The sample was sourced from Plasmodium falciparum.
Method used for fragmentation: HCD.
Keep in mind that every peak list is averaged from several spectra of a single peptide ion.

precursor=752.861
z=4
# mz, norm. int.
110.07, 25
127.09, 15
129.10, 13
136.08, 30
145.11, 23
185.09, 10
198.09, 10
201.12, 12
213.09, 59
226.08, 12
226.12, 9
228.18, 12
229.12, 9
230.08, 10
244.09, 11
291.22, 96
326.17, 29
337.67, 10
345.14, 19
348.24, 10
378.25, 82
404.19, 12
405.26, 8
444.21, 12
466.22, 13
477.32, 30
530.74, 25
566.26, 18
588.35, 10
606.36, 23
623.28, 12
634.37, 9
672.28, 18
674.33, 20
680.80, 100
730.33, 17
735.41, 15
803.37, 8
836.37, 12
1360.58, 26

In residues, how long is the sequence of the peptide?
The peptide has 23 residues.

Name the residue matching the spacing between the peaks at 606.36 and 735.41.
Observed difference: 129.05. Matching residue: glutamate (E). Residue mass: 129.04.

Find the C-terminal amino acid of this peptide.
K, lysine.

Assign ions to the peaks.
* 291.22 = y1+ +K[+144.1021]
* 378.25 = y2+ +S
* 477.32 = y3+ +V
* 606.36 = y4+ +E
* 735.41 = y5+ +E
* 674.33 = b4+
* 337.67 = b4++
* 803.37 = b5+ +E
* 466.22 = b6++ +Q
* 530.74 = b7++ +E
* 566.26 = b8++ +A
* 623.28 = b9++ +N
* 1360.58 = b10+ +D
* 680.80 = b10++
* 730.33 = b11++ +V
* 836.37 = b13++ +PD
* 588.35 = y4-H2O+
* 672.28 = b10-NH3++
* 185.09 = internal PD-CO
* 201.12 = internal DL-CO
* 213.09 = internal PD
* 226.08 = internal EN-H2O
* 229.12 = internal DL
* 230.08 = internal ND
* 244.09 = internal EN
* 326.17 = internal PDL
* 145.11 = tag ion

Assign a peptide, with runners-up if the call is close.
- [+144.1021]-REEDEQEANDVPDLVENFEEVSK[+144.1021]: near certain

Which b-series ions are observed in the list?
b4, b5, b6, b7, b8, b9, b10, b11 and b13.

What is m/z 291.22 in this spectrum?
The peak at m/z 291.22 is the ion y1+, which here means the last residue (K), charge 1+.

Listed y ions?
y1, y2, y3, y4 and y5.